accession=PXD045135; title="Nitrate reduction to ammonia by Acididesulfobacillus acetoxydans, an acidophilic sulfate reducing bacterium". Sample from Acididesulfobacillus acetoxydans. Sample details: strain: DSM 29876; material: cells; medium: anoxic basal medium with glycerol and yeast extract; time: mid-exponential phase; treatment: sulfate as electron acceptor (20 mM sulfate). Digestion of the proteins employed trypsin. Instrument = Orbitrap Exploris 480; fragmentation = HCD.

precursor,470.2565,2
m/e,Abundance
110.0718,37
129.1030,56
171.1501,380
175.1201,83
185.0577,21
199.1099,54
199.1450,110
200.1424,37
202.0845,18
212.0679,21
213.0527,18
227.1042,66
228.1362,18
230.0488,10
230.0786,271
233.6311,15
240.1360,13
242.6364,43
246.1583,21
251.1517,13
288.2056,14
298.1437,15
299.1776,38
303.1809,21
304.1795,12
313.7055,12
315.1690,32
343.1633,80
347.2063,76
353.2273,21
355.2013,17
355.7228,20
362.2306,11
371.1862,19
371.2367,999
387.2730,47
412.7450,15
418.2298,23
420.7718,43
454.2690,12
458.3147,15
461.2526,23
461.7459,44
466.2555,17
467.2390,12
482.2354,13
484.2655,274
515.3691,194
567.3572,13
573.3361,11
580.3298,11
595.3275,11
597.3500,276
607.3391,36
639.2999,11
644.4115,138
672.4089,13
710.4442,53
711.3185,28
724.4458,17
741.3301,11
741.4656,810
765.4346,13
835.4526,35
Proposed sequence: DNILHTAR
How sure: secure, 99%
Not ruled out: none close
Modified residues: none
Calculated mass: 938.4934 Da
Mass error: +5.4 ppm
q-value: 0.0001
Source protein: Uncharacterized ACR, COG1993 (DEACI_2098, A0A8S0WYD9)
Protein positions: 51-58
Order taken from the database: none
Assignments:
175.12,y1
246.16,y2
347.21,y3
484.27,y4
242.64,y4++
597.35,y5
299.18,y5++
355.72,y6++
412.75,y7++
230.08,b2
343.16,b3
466.26,y4-H2O
467.24,y4-NH3
233.63,y4-H2O++
580.33,y5-NH3
212.07,b2-H2O
213.05,b2-NH3
202.08,a2
315.17,a3
461.25,precursor-H2O++
461.75,precursor-NH3++
110.07,imm. H
Probably mixed in: VVPEKVLR (2+), giving b2 199.15, y2 288.21, y3 387.27, y4 515.37, y5 644.41, y6 741.47